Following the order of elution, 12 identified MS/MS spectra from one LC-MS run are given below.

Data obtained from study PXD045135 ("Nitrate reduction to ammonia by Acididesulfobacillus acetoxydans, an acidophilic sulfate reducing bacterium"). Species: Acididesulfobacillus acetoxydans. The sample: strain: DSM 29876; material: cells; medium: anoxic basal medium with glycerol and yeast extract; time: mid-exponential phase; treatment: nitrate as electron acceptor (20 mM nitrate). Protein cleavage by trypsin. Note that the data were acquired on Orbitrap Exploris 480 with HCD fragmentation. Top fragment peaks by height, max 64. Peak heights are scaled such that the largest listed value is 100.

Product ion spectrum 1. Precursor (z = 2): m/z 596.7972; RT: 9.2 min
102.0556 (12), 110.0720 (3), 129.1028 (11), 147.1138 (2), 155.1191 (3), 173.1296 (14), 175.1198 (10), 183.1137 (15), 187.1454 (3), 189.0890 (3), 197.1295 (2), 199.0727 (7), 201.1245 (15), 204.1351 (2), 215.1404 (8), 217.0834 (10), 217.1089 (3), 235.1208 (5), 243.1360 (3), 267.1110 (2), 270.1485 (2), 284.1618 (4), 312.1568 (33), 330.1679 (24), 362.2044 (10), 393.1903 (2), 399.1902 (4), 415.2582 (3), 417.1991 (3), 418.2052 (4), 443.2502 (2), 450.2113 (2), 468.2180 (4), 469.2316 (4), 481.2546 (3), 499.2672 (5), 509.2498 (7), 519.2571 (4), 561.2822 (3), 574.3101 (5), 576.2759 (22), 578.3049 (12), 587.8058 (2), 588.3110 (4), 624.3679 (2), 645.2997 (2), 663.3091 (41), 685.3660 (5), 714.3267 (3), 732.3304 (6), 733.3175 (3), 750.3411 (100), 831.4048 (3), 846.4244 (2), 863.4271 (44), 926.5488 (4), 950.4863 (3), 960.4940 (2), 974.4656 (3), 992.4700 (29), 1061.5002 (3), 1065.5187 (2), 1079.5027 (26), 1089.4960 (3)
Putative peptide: LSELSSGTNER
Match confidence: high, 99%
Close rivals: none
Ions assigned: 102.0556 (imm. E), 173.1296 (a2), 175.1198 (y1), 183.1137 (b2-H2O), 189.0890 (int(SE-CO)), 199.0727 (int(SE-H2O)), 201.1245 (b2), 215.1404 (int(EL-CO)), 217.0834 (int(SE)), 243.1360 (int(EL)), 312.1568 (b3-H2O), 330.1679 (b3), 415.2582 (a4), 417.1991 (int(SELS)), 418.2052 (y3), 443.2502 (b4), 519.2571 (y4), 576.2759 (y5), 645.2997 (y6-H2O), 663.3091 (y6), 732.3304 (y7-H2O), 733.3175 (y7-NH3), 750.3411 (y7), 863.4271 (y8), 974.4656 (y9-H2O), 992.4700 (y9), 1061.5002 (y10-H2O), 1079.5027 (y10)

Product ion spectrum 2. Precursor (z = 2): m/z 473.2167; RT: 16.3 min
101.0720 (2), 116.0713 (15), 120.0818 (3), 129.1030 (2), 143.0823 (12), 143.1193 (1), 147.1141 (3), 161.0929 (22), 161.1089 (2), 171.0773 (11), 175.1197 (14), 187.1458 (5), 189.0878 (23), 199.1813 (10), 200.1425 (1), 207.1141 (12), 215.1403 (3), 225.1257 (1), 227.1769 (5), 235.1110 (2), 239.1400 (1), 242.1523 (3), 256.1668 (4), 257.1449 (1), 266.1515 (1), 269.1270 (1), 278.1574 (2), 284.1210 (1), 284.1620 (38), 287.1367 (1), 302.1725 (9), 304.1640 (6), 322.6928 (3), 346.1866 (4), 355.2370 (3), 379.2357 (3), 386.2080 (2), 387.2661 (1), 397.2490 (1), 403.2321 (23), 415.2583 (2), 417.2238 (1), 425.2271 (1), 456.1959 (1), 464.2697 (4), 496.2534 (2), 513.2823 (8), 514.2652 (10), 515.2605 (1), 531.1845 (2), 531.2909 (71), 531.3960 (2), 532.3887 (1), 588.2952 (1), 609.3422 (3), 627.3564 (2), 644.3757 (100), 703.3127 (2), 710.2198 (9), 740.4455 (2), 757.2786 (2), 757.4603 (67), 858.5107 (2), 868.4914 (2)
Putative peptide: NQDYFMK
Match confidence: fairly high, 90%
Close rivals: none
Ions assigned: 101.0720 (imm. Q), 120.0818 (imm. F), 129.1030 (y1-H2O), 147.1141 (y1), 278.1574 (y2), 425.2271 (y3), 588.2952 (y4), 703.3127 (y5)
Further peaks fit a co-eluting peptide: STLLQVER (2+, m/z 473.27): 175.1197 (y1), 189.0878 (b2), 302.1725 (b3), 304.1640 (y2), 403.2321 (y3), 415.2583 (b4), 858.5107 (y7)

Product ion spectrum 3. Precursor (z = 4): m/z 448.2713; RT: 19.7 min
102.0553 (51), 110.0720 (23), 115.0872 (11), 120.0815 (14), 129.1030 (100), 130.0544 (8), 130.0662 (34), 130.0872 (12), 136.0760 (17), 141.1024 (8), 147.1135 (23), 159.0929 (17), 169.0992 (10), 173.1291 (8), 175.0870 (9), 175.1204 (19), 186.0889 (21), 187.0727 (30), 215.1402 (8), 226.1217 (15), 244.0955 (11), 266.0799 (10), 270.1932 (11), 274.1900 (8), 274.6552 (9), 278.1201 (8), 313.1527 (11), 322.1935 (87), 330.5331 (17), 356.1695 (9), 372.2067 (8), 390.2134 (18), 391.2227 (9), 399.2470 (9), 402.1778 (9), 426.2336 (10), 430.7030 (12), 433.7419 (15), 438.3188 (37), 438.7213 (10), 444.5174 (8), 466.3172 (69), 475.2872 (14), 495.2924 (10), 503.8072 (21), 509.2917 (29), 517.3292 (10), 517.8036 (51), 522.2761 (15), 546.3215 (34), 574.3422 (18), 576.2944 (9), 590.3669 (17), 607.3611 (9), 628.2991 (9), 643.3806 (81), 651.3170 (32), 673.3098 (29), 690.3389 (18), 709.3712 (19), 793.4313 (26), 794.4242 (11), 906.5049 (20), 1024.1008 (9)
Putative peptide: KIEAVKDLHLPAGSLAK
Match confidence: fairly high, 90%
Close rivals: none
Ions assigned: 102.0553 (imm. E), 110.0720 (imm. H), 129.1030 (y1-H2O), 130.0872 (y1-NH3), 147.1135 (y1), 313.1527 (int(PAGS)), 322.1935 (y7(2+)), 426.2336 (int(PAGSL)), 475.2872 (y5), 495.2924 (y10-NH3(2+)), 503.8072 (y10(2+)), 509.2917 (b9-NH3(2+)), 517.8036 (b9(2+)), 546.3215 (y6), 574.3422 (b10(2+)), 643.3806 (y7)

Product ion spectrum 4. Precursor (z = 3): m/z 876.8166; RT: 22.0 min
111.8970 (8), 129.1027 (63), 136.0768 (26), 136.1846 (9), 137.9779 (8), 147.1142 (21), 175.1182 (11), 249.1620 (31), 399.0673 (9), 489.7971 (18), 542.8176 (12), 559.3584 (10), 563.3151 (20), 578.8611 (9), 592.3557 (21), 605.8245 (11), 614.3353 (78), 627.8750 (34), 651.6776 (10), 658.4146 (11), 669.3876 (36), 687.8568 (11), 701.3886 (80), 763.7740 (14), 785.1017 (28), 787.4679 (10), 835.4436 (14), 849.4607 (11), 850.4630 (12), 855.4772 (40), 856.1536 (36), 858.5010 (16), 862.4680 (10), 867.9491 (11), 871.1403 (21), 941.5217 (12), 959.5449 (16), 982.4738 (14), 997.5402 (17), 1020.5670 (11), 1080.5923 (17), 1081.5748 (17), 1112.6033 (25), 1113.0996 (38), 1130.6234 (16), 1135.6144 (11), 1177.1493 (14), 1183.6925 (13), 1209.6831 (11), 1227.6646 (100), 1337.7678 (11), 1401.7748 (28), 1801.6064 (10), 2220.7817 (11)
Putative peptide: YLKGQGRPLAVAM(+15.99)PGNTAEVAEIVK
Match confidence: fairly high, 90%
Close rivals: none
Ions assigned: 129.1027 (y1-H2O), 136.0768 (imm. Y), 147.1142 (y1), 249.1620 (a2), 542.8176 (b10(2+)), 559.3584 (y5), 592.3557 (b11(2+)), 605.8245 (y12-NH3(2+)), 614.3353 (y12(2+)), 627.8750 (b12(2+)), 658.4146 (y6), 687.8568 (y13(2+)), 701.3886 (b13(2+)), 787.4679 (y7), 835.4436 (b16(2+)), 855.4772 (precursor-CH4SO(3+)), 858.5010 (y8), 871.1403 (precursor-NH3(3+)), 941.5217 (y9-H2O), 959.5449 (y9), 1080.5923 (y22-CH4SO(2+)), 1112.6033 (y22(2+)), 1113.0996 (y22(2+) M+1), 1130.6234 (y11), 1183.6925 (b11), 1227.6646 (y12), 1337.7678 (b13-CH4SO), 1401.7748 (b13)

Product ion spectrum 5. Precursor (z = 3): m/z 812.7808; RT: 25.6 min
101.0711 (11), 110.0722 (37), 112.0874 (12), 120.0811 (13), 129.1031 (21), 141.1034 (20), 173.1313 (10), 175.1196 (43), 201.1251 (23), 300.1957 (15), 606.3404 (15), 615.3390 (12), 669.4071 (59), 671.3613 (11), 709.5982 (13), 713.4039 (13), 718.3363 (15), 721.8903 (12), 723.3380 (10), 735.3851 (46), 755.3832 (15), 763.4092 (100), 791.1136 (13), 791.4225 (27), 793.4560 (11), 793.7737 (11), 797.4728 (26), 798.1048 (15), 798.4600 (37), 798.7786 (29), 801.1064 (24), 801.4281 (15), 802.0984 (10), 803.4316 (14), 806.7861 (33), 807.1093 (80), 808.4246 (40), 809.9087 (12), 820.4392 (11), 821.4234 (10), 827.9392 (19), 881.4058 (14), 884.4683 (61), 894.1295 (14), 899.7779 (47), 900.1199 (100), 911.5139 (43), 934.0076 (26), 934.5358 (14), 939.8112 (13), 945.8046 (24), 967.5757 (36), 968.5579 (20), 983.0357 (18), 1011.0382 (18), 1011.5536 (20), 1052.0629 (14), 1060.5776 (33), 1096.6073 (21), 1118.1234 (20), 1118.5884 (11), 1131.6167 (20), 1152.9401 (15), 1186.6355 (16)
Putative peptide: LWNRVLESGREEGIQPVGLGAR
Match confidence: fairly high, 90%
Close rivals: none
Ions assigned: 101.0711 (imm. Q), 112.0874 (imm. R-NH3), 175.1196 (y1), 606.3404 (b10(2+)), 669.4071 (y7), 735.3851 (b12(2+)), 755.3832 (b13-NH3(2+)), 763.4092 (y15(2+)), 797.4728 (y8), 806.7861 (precursor-H2O(3+)), 807.1093 (precursor-NH3(3+)), 820.4392 (b14(2+)), 827.9392 (y16(2+)), 884.4683 (b15(2+)), 911.5139 (b7), 934.0076 (y18(2+)), 967.5757 (y10), 1011.0382 (b18(2+)), 1060.5776 (y20-NH3(2+)), 1096.6073 (y11), 1131.6167 (b21(2+))

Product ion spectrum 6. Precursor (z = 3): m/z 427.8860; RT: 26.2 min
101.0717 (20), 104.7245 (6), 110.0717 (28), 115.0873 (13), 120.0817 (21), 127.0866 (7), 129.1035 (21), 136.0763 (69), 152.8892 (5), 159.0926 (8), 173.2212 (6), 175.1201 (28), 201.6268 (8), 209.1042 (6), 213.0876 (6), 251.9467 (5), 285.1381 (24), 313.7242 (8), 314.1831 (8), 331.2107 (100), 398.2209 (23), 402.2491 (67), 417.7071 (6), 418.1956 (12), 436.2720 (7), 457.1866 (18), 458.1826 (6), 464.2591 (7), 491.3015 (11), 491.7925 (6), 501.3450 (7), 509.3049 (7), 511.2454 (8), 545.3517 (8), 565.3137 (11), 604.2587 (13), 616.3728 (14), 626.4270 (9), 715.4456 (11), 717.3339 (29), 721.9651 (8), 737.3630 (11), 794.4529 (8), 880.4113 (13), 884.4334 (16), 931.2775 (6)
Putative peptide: LFHFGDYAGVR
Match confidence: high, 99%
Close rivals: none
Ions assigned: 110.0717 (imm. H), 120.0817 (imm. F), 136.0763 (imm. Y), 175.1201 (y1), 201.6268 (y4(2+)), 285.1381 (int(FH)), 314.1831 (y3-NH3), 331.2107 (y3), 398.2209 (b3), 402.2491 (y4), 457.1866 (int(HFGD)), 511.2454 (y9(2+)), 565.3137 (y5), 717.3339 (b6), 737.3630 (y7), 880.4113 (b7), 884.4334 (y8)

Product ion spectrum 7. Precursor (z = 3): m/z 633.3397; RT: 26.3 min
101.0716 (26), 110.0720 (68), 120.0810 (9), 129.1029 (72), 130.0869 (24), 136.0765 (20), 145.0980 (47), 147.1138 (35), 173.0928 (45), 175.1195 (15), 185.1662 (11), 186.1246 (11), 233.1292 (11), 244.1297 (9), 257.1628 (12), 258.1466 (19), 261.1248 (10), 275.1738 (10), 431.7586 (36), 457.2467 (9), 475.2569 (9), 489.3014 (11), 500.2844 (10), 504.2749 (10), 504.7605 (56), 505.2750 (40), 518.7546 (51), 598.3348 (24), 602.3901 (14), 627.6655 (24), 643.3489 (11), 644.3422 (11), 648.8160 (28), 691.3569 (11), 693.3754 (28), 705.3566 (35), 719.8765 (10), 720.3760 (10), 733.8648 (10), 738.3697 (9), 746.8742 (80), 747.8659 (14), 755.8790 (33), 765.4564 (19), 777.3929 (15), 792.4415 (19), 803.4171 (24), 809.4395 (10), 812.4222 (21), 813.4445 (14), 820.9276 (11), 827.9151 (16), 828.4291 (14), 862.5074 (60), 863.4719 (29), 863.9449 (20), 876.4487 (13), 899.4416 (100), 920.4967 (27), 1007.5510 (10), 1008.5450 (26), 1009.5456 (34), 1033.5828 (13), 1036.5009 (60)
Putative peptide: LGVRGDWDHPYLTLQK
Match confidence: high, 99%
Close rivals: none
Ions assigned: 101.0716 (imm. Q), 110.0720 (imm. H), 129.1029 (y1-H2O), 130.0869 (y1-NH3), 136.0765 (imm. Y), 147.1138 (y1), 233.1292 (int(PY-CO)), 257.1628 (y2-H2O), 258.1466 (y2-NH3), 261.1248 (int(PY)), 275.1738 (y2), 431.7586 (y7(2+)), 475.2569 (int(PYLT)), 489.3014 (y4), 500.2844 (y8(2+)), 518.7546 (b9(2+)), 598.3348 (b6), 602.3901 (y5), 627.6655 (precursor-NH3(3+)), 648.8160 (b11(2+)), 705.3566 (b12(2+)), 746.8742 (b13-H2O(2+)), 755.8790 (b13(2+)), 765.4564 (y6), 803.4171 (b14-H2O(2+)), 812.4222 (b14(2+)), 862.5074 (y7), 876.4487 (b15(2+)), 899.4416 (b8), 1036.5009 (b9)
Further peaks fit a co-eluting peptide: TAATDGYNAIQVGFGEKR (3+, m/z 633.32): 173.0928 (b2), 175.1195 (y1), 244.1297 (b3), 693.3754 (y6), 792.4415 (y7), 920.4967 (y8), 1033.5828 (y9)

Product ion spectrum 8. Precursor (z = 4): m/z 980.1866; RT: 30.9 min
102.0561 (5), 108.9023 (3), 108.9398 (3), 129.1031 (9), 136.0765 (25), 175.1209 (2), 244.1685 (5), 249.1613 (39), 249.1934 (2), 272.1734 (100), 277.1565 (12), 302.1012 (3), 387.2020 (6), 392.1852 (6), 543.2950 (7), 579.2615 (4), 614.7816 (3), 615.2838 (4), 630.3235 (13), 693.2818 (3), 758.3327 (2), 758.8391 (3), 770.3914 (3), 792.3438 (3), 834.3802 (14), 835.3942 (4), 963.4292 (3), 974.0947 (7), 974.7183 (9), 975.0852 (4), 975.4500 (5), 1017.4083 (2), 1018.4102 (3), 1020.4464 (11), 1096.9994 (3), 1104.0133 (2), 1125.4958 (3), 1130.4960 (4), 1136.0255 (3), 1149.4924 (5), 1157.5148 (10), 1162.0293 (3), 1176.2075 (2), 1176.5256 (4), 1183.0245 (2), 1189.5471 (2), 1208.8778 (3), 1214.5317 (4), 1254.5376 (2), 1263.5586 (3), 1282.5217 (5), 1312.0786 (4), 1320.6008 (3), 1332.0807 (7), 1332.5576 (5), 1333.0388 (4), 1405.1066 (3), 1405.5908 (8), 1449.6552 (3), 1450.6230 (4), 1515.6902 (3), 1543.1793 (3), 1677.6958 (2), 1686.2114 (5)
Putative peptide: LYDGEDVEGFNQKDLKDLMQEGDEEGEGM(+15.99)SGVDPR
Match confidence: fairly high, 90%
Close rivals: none
Ions assigned: 102.0561 (imm. E), 136.0765 (imm. Y), 175.1209 (y1), 249.1613 (a2), 272.1734 (y2), 277.1565 (b2), 302.1012 (int(DGE)), 387.2020 (y3), 392.1852 (b3), 543.2950 (y5), 630.3235 (y6), 693.2818 (b6), 770.3914 (y8-CH4SO), 792.3438 (b7), 834.3802 (y8), 963.4292 (y9), 975.4500 (b17-NH3(2+)), 1020.4464 (y10), 1125.4958 (b10), 1149.4924 (y11), 1176.2075 (y32(3+)), 1214.5317 (y33(3+)), 1312.0786 (b23-NH3(2+)), 1320.6008 (b23(2+)), 1449.6552 (b25(2+))

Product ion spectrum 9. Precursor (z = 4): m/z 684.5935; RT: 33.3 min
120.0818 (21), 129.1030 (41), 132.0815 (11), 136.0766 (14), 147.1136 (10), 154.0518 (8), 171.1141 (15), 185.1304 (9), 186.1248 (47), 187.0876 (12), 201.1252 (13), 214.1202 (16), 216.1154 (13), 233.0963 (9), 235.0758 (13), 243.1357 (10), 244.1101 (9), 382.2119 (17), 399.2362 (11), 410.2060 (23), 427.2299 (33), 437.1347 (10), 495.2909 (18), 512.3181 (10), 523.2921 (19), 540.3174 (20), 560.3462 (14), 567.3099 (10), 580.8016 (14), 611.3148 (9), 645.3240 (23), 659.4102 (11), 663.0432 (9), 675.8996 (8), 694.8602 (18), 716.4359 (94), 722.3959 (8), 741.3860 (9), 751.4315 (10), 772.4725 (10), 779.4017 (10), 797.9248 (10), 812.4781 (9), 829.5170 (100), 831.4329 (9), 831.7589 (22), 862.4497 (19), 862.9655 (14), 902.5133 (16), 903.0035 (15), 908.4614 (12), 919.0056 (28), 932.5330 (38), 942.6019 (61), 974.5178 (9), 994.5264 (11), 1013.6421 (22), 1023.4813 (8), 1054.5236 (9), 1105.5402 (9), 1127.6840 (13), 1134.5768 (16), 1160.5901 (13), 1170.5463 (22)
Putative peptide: GWGAFREPGFLEVEGDTDQLEKVR
Match confidence: fairly high, 90%
Close rivals: none
Ions assigned: 120.0818 (imm. F), 216.1154 (a2), 244.1101 (b2), 580.8016 (y10(2+)), 645.3240 (y11(2+)), 694.8602 (y12(2+)), 772.4725 (y6), 831.4329 (y22(3+)), 1105.5402 (b10), 1160.5901 (y10)
Further peaks fit a co-eluting peptide: LGANAILGVSLAAAK (2+, m/z 684.92): 147.1136 (y1), 171.1141 (b2), 427.2299 (b5), 540.3174 (b6), 560.3462 (y6), 659.4102 (y7), 716.4359 (y8), 829.5170 (y9), 942.6019 (y10), 1013.6421 (y11), 1127.6840 (y12)

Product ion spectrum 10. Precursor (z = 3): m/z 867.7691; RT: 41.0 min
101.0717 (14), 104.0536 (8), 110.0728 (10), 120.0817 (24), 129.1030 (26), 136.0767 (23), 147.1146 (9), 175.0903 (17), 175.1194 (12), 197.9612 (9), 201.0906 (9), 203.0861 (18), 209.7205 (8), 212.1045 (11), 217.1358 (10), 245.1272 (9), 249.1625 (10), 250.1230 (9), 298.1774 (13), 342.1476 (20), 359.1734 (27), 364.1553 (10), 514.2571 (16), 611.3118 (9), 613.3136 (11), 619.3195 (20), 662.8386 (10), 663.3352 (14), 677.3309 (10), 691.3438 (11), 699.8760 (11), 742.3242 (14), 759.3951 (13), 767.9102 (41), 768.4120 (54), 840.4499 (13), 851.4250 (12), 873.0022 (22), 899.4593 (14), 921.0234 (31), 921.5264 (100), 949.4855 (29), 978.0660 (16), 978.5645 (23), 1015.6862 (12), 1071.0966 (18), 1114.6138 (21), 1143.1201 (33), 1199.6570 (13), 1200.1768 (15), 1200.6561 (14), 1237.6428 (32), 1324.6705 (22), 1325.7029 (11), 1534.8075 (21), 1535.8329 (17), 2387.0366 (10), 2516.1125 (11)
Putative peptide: NPFMTLYAEPISPLQHAWEAASK
Match confidence: fairly high, 90%
Close rivals: none
Ions assigned: 101.0717 (imm. Q), 104.0536 (imm. M), 110.0728 (imm. H), 120.0817 (imm. F), 129.1030 (y1-H2O), 136.0767 (imm. Y), 147.1146 (y1), 212.1045 (b2), 298.1774 (int(PIS)), 342.1476 (b3-NH3), 359.1734 (b3), 364.1553 (int(YAE)), 514.2571 (y9(2+)), 619.3195 (y11(2+)), 662.8386 (y12(2+)), 663.3352 (y12(2+) M+1), 691.3438 (y6), 759.3951 (y14-NH3(2+)), 767.9102 (y14(2+)), 768.4120 (y14(2+) M+1), 949.4855 (y17(2+)), 1237.6428 (y11), 1324.6705 (y12), 1534.8075 (y14)

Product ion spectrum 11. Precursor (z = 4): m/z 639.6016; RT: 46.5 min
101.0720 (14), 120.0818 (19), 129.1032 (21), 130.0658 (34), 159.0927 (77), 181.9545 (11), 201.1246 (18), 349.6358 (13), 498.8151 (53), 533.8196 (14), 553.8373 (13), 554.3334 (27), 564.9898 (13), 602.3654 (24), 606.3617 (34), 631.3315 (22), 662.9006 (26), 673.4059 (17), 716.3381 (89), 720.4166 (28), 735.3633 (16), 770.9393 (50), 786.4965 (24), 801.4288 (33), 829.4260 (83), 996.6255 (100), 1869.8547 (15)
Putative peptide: ERPFGEIWTDLSQPILAGLKER
Match confidence: fairly high, 90%
Close rivals: none
Ions assigned: 101.0720 (imm. Q), 120.0818 (imm. F), 159.0927 (imm. W), 201.1246 (int(LS)), 498.8151 (y9(2+)), 553.8373 (y10-H2O(2+)), 554.3334 (y10-NH3(2+)), 602.3654 (y5), 606.3617 (y11(2+)), 662.9006 (y12(2+)), 673.4059 (y6), 716.3381 (b6), 720.4166 (y13(2+)), 770.9393 (y14(2+)), 786.4965 (y7), 801.4288 (a7), 829.4260 (b7), 996.6255 (y9)

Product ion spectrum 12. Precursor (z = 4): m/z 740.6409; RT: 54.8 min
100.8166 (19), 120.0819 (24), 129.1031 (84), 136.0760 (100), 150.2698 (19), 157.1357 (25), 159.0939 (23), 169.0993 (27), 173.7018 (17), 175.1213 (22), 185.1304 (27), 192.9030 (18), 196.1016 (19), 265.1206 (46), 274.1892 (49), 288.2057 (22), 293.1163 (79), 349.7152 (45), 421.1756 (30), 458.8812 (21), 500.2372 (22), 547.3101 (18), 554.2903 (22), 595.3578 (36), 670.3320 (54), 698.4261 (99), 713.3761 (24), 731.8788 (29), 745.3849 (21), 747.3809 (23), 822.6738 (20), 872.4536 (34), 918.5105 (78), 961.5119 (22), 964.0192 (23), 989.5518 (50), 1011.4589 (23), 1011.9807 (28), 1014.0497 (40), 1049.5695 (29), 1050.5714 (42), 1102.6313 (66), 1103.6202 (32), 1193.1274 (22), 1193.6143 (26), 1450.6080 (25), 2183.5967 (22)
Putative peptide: EYIPAIGAGIEEAMQNGILAGYPVLDVR
Match confidence: fairly high, 90%
Close rivals: none
Ions assigned: 136.0760 (imm. Y), 157.1357 (int(AI-CO)), 169.0993 (int(PA)), 175.1213 (y1), 185.1304 (int(AI)), 265.1206 (a2), 274.1892 (y2), 293.1163 (b2), 349.7152 (y6(2+)), 698.4261 (y6), 872.4536 (b9), 918.5105 (y8), 989.5518 (y9), 1102.6313 (y10), 1193.6143 (y23(2+))